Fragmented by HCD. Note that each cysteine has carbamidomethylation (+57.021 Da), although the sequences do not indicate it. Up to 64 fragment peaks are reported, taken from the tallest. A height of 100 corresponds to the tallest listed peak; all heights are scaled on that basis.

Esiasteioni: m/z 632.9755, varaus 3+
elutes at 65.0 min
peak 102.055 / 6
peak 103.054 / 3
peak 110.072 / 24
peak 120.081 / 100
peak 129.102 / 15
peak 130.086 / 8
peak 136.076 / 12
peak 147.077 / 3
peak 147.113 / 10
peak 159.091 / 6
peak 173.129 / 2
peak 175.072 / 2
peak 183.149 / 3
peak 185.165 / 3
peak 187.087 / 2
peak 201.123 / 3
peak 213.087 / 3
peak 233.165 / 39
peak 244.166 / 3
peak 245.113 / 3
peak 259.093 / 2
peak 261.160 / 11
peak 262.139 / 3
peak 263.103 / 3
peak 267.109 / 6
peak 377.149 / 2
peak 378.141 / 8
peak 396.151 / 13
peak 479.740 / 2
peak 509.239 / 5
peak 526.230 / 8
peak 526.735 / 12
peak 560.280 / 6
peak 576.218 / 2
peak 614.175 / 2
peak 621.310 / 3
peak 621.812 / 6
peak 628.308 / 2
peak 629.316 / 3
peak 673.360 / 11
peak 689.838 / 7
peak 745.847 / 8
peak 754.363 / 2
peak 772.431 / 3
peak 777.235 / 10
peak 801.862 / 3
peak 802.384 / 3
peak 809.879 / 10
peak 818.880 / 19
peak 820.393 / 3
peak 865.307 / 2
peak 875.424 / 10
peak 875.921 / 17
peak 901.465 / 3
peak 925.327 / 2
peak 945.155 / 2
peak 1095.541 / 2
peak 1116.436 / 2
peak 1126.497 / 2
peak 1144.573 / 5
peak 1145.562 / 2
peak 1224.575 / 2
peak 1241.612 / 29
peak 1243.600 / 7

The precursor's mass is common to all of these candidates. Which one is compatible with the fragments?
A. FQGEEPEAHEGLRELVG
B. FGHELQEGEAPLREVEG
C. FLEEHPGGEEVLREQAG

Answer: C

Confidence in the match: high
Interpreted peaks: E immonium (102.055); H immonium (110.072); F immonium (120.081); y2 (147.077); a2 (233.165); int. EE (259.093); b2 (261.160); int. EH (267.109); int. EEH-H2O (378.141); int. EEH (396.151); int. LEEH (509.239); y5 (560.280); y12++ (621.310); y6 (673.360); y13++ (689.838); y14-NH3++ (745.847); y14++ (754.363); y7 (772.431); y15-H2O++ (809.879); y15++ (818.880); y16++ (875.424); b15++ (875.921); y8 (901.465); y11 (1144.573); y12 (1241.612)